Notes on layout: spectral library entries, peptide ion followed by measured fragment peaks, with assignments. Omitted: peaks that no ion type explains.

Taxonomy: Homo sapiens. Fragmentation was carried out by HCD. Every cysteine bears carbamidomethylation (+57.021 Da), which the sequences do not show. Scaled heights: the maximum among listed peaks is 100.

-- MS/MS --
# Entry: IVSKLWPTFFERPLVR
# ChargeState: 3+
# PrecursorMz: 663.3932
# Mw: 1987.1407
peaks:
631.361(100) y10^2
724.902(43) y11^2 M+1
724.402(39) y11^2
780.942(36) y12^2
120.082(31) imm F
175.120(23) y1
889.005(21) y14^2 M+1
216.136(21) int(SK)
484.330(18) y4
888.507(18) y14^2
159.093(17) imm W
622.854(15) y10-17^2
532.310(13) y8^2
582.831(12) y9^2
171.114(11) int(PT-28)
622.356(10) y10-18^2
1072.621(10) b9
844.993(10) y13^2
185.166(10) a2
715.887(9) y11-17^2
899.505(8) y7-17
938.545(7) y15^2 M+1
311.210(7) int(SKL-18)
752.448(7) y6-17
1147.626(7) y9-17
198.125(7) int(SK-18)
428.290(4) b4
329.221(4) int(SKL)
410.280(4) b4-18
1046.584(4) y8-17
938.044(4) y15^2
199.110(4) int(PT)
1244.697(3) y10-17
213.160(3) b2
Conf.: near certain

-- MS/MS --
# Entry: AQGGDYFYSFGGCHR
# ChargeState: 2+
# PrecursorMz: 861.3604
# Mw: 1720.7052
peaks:
983.413(100) y8
820.350(96) y7
1130.482(65) y9
200.102(58) b2
586.250(55) y5
733.317(46) y6
175.119(46) y1
136.075(46) imm Y
120.081(38) imm F
183.076(37) b2-17
1293.550(30) y10
1522.619(30) y13
110.071(22) imm H
529.225(18) y4
429.171(15) b5
101.071(13) imm Q
235.108(13) int(SF)
1408.561(11) y11
257.124(10) b3
393.140(10) int(GGDY)
230.077(10) int(GGD)
817.333(9) y14-17^2
Conf.: near certain